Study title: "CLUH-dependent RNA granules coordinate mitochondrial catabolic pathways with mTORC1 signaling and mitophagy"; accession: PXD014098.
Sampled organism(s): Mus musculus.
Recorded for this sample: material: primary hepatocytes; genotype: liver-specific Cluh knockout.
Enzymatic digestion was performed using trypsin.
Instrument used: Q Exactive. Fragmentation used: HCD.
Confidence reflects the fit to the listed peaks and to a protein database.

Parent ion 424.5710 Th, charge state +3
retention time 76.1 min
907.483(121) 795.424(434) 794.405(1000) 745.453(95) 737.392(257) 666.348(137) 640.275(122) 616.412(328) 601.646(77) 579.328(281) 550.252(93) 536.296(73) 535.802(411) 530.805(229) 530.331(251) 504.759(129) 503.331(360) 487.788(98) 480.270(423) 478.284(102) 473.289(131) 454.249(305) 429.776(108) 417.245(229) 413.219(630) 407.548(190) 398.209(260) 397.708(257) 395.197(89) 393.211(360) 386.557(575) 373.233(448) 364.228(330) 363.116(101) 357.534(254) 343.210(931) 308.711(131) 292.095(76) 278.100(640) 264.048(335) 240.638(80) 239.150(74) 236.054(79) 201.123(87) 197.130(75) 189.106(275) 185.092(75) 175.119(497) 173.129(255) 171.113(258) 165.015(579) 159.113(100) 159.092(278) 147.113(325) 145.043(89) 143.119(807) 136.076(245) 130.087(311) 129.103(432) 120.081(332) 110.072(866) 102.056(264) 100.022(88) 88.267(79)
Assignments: 147.113 is y(1) +K; 503.331 is y(4) +IRS; 616.412 is y(5) +L; 308.711 is y(5)++; 745.453 is y(6) +E; 373.233 is y(6)++; 429.776 is y(7)++ +L; 473.289 is y(8)++ +S; 530.805 is y(9)++ +D; 579.328 is y(10)++ +P; 386.557 is y(10)+++; 129.103 is y(1)-H2O; 130.087 is y(1)-NH3; 364.228 is y(6)-H2O++; 102.056 is imm(E)
Proposed peptides:
#1 NPDSLELIRSK (confidence 99%)
Mass error: +2.4 ppm; Share of listed intensity explained: 24%; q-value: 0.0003; From protein: Argininosuccinate lyase (Asl, Q91YI0)